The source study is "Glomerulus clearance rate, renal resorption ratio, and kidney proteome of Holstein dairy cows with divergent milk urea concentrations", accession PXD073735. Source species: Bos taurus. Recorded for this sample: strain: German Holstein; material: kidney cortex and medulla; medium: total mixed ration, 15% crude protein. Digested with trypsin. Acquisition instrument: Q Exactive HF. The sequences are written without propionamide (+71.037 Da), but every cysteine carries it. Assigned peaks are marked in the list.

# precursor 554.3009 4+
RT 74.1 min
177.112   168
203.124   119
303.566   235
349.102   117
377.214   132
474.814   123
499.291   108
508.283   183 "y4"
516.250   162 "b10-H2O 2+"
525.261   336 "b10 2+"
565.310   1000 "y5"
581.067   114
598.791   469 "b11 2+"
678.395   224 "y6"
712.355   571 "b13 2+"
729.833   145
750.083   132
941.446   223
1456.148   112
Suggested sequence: DLRNPHASSAFLNLIGFVSR [high]
PTMs: none
Elemental formula: C99H156N30O28
Calculated mass: 2213.1705 Da
Mass error: +1.8 ppm
Intensity explained: 63%
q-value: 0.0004
Taxon: Bos taurus